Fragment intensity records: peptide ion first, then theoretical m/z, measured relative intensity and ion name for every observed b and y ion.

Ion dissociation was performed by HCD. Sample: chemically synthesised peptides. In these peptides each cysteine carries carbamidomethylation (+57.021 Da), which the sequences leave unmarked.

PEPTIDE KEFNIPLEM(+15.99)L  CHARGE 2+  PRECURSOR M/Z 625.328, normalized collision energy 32
- 632.340 (100) b5
- 618.317 (86) y5
- 279.137 (49) y2
- 971.520 (39) b8
- 842.477 (32) b7
- 408.180 (14) y3
- 519.256 (11) b4
- 729.393 (10) b6
- 405.213 (10) b3
- 132.102 (9) y1
- 365.200 (9) b6++
- 258.145 (7) b2
- 1118.555 (5) b9
- 521.264 (4) y4
- 731.401 (4) y6
- 486.263 (3) b8++
- 316.674 (1) b5++

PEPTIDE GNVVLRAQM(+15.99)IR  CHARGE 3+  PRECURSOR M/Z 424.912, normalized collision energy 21
- 501.797 (100) y8++
- 452.263 (98) y7++
- 551.332 (55) y9++
- 172.072 (25) b2
- 271.140 (10) b3
- 395.721 (8) y6++
- 370.208 (1) b4
- 634.334 (1) y5
- 435.238 (1) y3
- 175.119 (1) y1
- 608.353 (1) y10++
- 563.297 (1) y4

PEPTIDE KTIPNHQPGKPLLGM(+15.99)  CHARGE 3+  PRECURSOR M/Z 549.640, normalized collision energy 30
- 828.465 (100) y8
- 410.227 (79) b7++
- 652.843 (38) y12++
- 691.389 (31) b6
- 346.198 (28) b6++
- 546.296 (26) y5
- 414.736 (26) y8++
- 223.075 (22) y2
- 166.053 (20) y1
- 759.909 (15) y14++
- 709.385 (13) y13++
- 547.295 (12) y10++
- 343.234 (10) b3
- 554.330 (8) b5
- 819.447 (7) b7
- 336.159 (7) y3
- 230.150 (5) b2
- 731.412 (5) y7
- 712.922 (4) b13++
- 741.433 (4) b14++
- 656.380 (4) b12++
- 551.312 (2) b10++
- 956.523 (2) y9
- 478.765 (2) y9++
- 458.754 (1) b8++
- 599.838 (1) b11++
- 973.521 (1) b9
- 1093.582 (1) y10
- 487.264 (1) b9++

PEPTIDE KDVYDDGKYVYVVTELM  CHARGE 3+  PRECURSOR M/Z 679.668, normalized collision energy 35
- 150.058 (100) y1
- 263.142 (73) y2
- 723.351 (28) b12++
- 673.817 (24) b11++
- 592.285 (17) b10++
- 343.198 (12) b3
- 506.261 (10) b4
- 621.288 (10) b5
- 736.315 (9) b6
- 244.129 (8) b2
- 1183.563 (6) b10
- 921.431 (6) b8
- 772.885 (6) b13++
- 542.751 (5) b9++
- 1084.495 (4) b9
- 823.409 (3) b14++
- 691.370 (3) y6
- 887.930 (2) b15++
- 766.371 (2) y13++
- 793.336 (2) b7
- 493.233 (2) y4
- 392.185 (2) y3
- 1346.626 (1) b11
- 461.219 (1) b8++